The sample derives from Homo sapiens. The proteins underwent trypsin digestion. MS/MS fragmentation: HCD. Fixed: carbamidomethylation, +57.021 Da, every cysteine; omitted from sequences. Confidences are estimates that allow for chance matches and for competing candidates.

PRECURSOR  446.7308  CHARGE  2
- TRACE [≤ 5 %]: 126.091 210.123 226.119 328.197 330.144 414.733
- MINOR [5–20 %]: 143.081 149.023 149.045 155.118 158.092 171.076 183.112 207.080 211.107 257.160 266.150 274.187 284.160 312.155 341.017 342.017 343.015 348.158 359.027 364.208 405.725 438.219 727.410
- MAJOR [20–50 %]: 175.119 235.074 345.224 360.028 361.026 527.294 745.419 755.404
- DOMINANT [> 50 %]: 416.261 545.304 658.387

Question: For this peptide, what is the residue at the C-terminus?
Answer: R = arginine.

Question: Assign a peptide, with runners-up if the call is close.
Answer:
* M(+15.99)SLEAAVR, 0.99

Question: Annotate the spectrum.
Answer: 175.12 (y1); 274.19 (y2); 345.22 (y3); 416.26 (y4); 545.30 (y5); 658.39 (y6); 745.42 (y7); 235.07 (b2); 348.16 (b3); 158.09 (y1-NH3); 257.16 (y2-NH3); 328.20 (y3-NH3); 527.29 (y5-H2O); 727.41 (y7-H2O); 364.21 (y7-H2O^2); 171.08 (b2-CH4SO); 284.16 (b3-CH4SO); 330.14 (b3-H2O); 207.08 (a2); 414.73 (precursor-CH4SO^2); 438.22 (precursor-NH3^2); 143.08 (internal-AA)

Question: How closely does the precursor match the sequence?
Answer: Theory gives m/z 446.7315; the error is then -1.5 ppm.

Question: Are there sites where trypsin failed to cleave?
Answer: Missed cleavages: none.